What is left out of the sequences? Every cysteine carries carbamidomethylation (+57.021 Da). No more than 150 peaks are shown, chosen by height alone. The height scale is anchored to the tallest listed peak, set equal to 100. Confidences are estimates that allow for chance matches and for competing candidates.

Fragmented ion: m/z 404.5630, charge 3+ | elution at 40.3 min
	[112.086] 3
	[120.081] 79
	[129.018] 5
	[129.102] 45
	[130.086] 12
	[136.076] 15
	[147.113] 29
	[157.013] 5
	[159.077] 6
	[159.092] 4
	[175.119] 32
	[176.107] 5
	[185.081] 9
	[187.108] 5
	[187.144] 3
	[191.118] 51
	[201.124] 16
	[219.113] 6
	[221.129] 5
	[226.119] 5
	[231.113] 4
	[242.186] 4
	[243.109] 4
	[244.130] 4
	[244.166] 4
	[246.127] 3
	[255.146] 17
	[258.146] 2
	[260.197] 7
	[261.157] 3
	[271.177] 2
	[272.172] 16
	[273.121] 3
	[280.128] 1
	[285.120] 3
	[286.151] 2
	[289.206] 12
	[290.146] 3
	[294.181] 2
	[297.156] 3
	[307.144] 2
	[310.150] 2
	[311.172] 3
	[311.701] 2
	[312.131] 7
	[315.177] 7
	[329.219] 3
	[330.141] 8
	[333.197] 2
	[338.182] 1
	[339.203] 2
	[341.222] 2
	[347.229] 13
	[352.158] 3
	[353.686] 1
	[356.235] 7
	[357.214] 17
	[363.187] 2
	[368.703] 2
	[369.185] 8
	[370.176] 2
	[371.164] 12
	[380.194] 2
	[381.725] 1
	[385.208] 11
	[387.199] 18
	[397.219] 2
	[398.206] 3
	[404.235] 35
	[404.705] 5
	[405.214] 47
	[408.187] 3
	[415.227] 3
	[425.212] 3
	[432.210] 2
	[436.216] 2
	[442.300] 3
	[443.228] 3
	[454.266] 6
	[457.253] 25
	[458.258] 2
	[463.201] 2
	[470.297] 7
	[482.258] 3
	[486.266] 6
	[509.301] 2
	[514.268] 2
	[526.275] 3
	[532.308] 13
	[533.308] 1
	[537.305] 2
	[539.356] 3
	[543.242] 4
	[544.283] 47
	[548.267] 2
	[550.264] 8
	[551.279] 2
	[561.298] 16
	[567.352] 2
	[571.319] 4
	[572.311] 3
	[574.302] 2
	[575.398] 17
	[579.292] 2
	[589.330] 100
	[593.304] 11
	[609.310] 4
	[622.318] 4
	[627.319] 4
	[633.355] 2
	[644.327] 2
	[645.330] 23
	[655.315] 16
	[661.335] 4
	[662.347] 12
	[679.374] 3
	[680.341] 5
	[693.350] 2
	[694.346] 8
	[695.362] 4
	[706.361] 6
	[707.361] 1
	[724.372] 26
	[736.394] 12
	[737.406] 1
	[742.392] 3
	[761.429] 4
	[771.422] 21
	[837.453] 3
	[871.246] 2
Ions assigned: y1 175.12, y2 272.17, y4 457.25, y5 544.28, y6 645.33, y7 742.39, b2 242.19, b3 357.21, b4 470.30, b5 567.35, y2-NH3 255.15, y3-NH3 369.19, y5-H2O 526.28, y6-H2O 627.32, y7-H2O 724.37, y7-NH3(2+) 363.19, y8-H2O 837.45, b3-H2O 339.20, a3 329.22, a4 442.30, a5 539.36, internal SAN 273.12, internal SANP 370.18, internal KDIP 454.27, imm. R-NH3 112.09, y4 13C 458.26
Proposed peptide: LKDIPTSANPR
Chance of being right: 99%
Lower-ranked matches: n/a
Modifications: none; Elemental formula: C52H90N16O17; Theoretical neutral mass: 1210.6670 Da; Backbone bonds with an ion: 8 of 10; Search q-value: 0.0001; Residues whose order the peaks leave open: L1-K2, A8-N9
Another precursor seems to contribute: AFGGQSLK, charge 2, m/z 404.22; its peaks: y1 147.11, b2 219.11, y2 260.20, y3 347.23, y5 532.31, y6 589.33, b7 661.34

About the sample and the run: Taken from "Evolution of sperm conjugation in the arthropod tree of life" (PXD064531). The sample: organism: Cuerna striata; material: spermatostyles (pooled from several males); extract: SDS-PAGE gel slice, in-gel tryptic digest; fraction: gel slice 2. Digestion enzyme: trypsin. Which instrument? Orbitrap Fusion Lumos.